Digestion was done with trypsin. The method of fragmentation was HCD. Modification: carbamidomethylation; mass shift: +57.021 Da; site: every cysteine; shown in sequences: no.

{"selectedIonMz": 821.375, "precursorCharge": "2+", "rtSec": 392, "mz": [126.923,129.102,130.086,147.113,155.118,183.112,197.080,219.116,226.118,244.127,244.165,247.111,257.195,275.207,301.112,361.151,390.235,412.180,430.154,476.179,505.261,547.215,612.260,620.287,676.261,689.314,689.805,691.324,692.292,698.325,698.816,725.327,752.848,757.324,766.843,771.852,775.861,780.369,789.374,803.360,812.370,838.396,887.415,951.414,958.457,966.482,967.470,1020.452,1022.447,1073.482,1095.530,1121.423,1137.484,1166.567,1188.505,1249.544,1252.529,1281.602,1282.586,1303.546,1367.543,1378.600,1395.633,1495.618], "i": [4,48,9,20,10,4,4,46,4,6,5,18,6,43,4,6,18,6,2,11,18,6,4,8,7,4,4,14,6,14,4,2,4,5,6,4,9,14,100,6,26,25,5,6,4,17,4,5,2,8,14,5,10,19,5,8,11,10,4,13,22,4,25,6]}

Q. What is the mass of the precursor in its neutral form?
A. 1640.735 Da; that is (m/z − 1.00728) times 2.

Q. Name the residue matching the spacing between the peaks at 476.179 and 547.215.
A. Taking the difference yields 71.036, in agreement with alanine (A), residue mass 71.037.

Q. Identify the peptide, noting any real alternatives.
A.
  M(ox)VNDAEKFADDDKK (prob. 99%)

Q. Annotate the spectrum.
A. 129.102 y1-H2O | 130.086 y1-NH3 | 147.113 y1 | 183.112 b2-CH4SO | 219.116 a2 | 244.127 DK internal | 247.111 b2 | 257.195 y2-H2O | 275.207 y2 | 301.112 NDA internal | 361.151 b3 | 390.235 y3 | 412.180 b4-CH4SO | 430.154 NDAE internal | 476.179 b4 | 505.261 y4 | 547.215 b5 | 612.260 b6-CH4SO | 620.287 y5 | 676.261 b6 | 689.314 y12-H2O++ | 689.805 y12-NH3++ | 691.324 y6 | 698.325 y12++ | 789.374 precursor-CH4SO++ | 812.370 precursor-H2O++ | 838.396 y7 | 951.414 b8 | 958.457 b9-CH4SO | 966.482 y8 | 1022.447 b9 | 1073.482 b10-CH4SO | 1095.530 y9 | 1137.484 b10 | 1166.567 y10 | 1252.529 b11 | 1281.602 y11 | 1303.546 b12-CH4SO | 1367.543 b12 | 1378.600 y12-NH3 | 1395.633 y12 | 1495.618 b13

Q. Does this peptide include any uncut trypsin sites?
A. 2; cleavage was missed after K7 and K13.

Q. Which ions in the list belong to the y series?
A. y1, y2, y3, y4, y5, y6, y7, y8, y9, y10, y11 and y12.

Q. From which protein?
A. 78 kDa glucose-regulated protein (HSPA5, A0A2B4RB99), residues 548 to 561.